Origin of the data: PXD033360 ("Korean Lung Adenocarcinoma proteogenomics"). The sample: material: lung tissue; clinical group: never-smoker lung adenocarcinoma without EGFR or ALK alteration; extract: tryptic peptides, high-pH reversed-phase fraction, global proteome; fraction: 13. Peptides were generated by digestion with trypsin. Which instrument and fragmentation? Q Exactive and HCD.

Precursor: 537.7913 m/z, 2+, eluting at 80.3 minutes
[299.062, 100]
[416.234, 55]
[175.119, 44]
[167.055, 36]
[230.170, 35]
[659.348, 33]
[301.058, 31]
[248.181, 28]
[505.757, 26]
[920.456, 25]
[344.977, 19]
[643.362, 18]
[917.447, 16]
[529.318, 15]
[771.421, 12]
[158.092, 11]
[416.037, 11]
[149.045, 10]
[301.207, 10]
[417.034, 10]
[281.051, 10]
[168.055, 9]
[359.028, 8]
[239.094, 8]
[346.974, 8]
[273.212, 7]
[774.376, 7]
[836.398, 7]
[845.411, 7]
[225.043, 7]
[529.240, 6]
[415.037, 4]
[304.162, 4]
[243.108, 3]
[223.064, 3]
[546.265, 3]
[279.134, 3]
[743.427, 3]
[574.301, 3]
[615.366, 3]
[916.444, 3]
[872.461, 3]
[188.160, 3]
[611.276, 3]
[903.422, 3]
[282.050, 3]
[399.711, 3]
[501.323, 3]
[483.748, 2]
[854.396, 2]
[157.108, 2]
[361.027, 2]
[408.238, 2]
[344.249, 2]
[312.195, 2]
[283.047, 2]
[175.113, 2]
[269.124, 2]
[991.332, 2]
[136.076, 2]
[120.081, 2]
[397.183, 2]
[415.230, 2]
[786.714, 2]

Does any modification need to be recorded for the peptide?
Yep: a TMT 6/10/11-plex tag on the N-terminus.

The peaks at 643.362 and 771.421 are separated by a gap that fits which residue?
It works out to 128.059, which fits glutamine (Q) (residue mass 128.059).

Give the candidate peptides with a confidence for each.
(tmt)-ADINQER
Assignment confidence: 99%

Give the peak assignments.
175.119 is y1 +R; 304.162 is y2 +E; 546.265 is y4 +NQ; 659.348 is y5 +I; 774.376 is y6 +D; 301.207 is b1 +(tmt)-A; 416.234 is b2 +D; 529.318 is b3 +I; 643.362 is b4 +N; 771.421 is b5 +Q; 157.108 is y1-H2O; 158.092 is y1-NH3; 529.240 is y4-NH3; 273.212 is a1; 501.323 is a3; 615.366 is a4; 743.427 is a5; 230.170 is intact tag

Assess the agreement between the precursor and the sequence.
theoretical_mz=537.7907; error=+1.1 ppm.